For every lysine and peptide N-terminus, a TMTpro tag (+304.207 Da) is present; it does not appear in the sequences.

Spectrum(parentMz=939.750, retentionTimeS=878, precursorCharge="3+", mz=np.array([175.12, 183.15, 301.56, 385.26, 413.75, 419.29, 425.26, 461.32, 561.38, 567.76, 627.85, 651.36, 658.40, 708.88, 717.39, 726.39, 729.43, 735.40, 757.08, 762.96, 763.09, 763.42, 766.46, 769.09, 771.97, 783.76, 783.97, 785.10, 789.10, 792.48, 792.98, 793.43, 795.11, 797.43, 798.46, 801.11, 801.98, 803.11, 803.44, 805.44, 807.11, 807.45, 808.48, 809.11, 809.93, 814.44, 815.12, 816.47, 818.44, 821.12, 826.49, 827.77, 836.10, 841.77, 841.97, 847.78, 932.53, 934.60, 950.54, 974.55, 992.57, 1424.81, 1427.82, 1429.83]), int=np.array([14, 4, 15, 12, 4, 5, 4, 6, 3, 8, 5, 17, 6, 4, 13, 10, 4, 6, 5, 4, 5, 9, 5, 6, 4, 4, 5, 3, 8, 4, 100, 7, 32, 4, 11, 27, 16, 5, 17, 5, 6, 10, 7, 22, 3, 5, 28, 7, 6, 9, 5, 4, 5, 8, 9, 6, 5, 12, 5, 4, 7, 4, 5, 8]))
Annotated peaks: [(175.12, "y1+"), (385.26, "y3+"), (729.43, "y6+"), (826.49, "y7+"), (413.75, "y7++"), (461.32, "b1+"), (808.48, "y7-H2O+"), (992.57, "y9-H3PO4+"), (658.40, "b4-H3PO4+"), (561.38, "a3+")]
Best candidate: RGAS(ph)AS(ph)PQGRQS(ph)PS(ph)PSTRPIR (20%); or RGASAS(ph)PQGRQS(ph)PS(ph)PS(ph)TRPIR (10%); or RGAS(ph)ASPQGRQS(ph)PS(ph)PS(ph)TRPIR (10%); or RGASAS(ph)PQGRQS(ph)PS(ph)PST(ph)RPIR (5%)
The doubt is over which residue is modified.

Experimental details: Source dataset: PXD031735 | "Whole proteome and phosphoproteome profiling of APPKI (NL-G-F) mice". Organism of origin: Mus musculus. Conditions of this sample: material: brain. Proteins were cut into peptides with trypsin. Instrument: Q Exactive HF (fragmentation by HCD).